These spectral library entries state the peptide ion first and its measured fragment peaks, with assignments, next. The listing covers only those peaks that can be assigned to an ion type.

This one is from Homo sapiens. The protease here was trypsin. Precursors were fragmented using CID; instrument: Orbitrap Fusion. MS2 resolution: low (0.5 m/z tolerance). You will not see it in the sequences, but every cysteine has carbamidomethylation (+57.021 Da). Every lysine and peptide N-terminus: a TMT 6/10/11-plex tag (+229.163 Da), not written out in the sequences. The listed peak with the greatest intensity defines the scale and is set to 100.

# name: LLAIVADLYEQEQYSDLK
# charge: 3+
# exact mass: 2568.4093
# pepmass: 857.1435
mz[940.3]=100 b14++
mz[376.3]=42 y1
mz[1097.8]=39 b17++
mz[691.5]=31 y4
mz[1041.3]=29 b16++
mz[489.4]=28 y2
mz[794.7]=26 b12++
mz[604.5]=24 y3
mz[1038.7]=21 b8
mz[983.7]=18 b15++
mz[1201.7]=15 b9
mz[739.6]=15 b5
mz[601.3]=13 b9++
mz[1330.8]=12 b10
mz[925.6]=11 b7
mz[640.5]=11 b4
mz[1202.7]=10 b9 isotope
mz[692.4]=9 y4 isotope
mz[982.6]=9 y6
mz[666.2]=9 b10++
mz[1331.8]=9 b10 isotope
mz[520.0]=9 b8++
mz[836.6]=8 y5-H2O
mz[810.6]=8 b6
mz[673.4]=7 y4-H2O
mz[1039.6]=7 b8 isotope
mz[527.4]=6 b3
mz[1458.9]=6 b11
mz[1111.6]=6 y7
mz[740.5]=5 b5 isotope
Probability correct: 0.99

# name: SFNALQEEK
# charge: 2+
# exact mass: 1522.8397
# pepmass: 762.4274
mz[753.6]=100 prec-H2O++
mz[376.2]=80 y1
mz[649.3]=68 b4
mz[505.2]=50 y2
mz[754.4]=47 prec-NH3++
mz[578.3]=42 b3
mz[875.5]=40 y5
mz[745.4]=39 b5-NH3 or y4-NH3
mz[634.3]=35 y3
mz[1019.5]=35 b7
mz[744.5]=32 b5-H2O or y4-H2O
mz[1148.6]=32 b8
mz[946.6]=19 y6
mz[1207.7]=18 y8
mz[890.4]=17 b6
mz[579.3]=15 b3 isotope
Probability correct: 0.99